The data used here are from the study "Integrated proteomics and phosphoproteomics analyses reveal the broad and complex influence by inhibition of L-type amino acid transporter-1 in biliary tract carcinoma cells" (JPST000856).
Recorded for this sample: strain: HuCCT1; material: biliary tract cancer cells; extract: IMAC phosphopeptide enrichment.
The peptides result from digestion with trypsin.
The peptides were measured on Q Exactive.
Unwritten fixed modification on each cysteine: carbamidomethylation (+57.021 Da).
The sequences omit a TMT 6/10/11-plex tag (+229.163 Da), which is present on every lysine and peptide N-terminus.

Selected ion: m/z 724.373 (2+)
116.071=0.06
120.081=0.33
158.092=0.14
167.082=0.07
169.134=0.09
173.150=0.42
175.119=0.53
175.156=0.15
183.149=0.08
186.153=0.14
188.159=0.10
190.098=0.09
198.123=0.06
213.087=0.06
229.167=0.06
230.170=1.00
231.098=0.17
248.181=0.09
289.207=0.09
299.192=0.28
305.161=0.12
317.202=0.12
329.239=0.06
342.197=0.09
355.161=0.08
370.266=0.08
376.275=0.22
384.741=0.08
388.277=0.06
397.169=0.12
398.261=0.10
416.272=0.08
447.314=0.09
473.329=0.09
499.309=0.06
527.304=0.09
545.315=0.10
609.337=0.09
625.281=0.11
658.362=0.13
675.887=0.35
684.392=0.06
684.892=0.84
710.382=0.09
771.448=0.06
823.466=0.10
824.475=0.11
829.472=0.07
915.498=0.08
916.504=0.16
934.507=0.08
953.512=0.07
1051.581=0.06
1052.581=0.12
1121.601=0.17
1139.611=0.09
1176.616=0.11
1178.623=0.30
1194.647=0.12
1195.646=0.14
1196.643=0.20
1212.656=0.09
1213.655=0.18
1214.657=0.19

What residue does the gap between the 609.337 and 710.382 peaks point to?
Spacing 101.045 -> threonine (T), residue mass 101.048.

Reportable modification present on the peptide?
Yes. Modification list: phosphorylation on S1.

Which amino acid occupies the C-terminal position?
Arginine [R].

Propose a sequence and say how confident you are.
#1 S[+79.9663]VELTSSLFR | almost certain

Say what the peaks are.
- 120.081: imm F
- 158.092: y1-NH3
- 175.119: y1
- 230.170: intact tag
- 305.161: y2-NH3
- 397.169: b1
- 398.261: b2-H3PO4
- 527.304: b3-H3PO4
- 609.337: y5
- 625.281: b3
- 710.382: y6
- 823.466: y7
- 915.498: b7-H3PO4
- 934.507: y8-H2O
- 1051.581: y9

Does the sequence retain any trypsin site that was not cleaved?
Missed sites: 0.

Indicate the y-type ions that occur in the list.
y1, y5, y6, y7 and y9.

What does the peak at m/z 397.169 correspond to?
At m/z 397.169: b1, corresponding to the first residue (S), charge 1+.

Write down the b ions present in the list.
b1 and b3.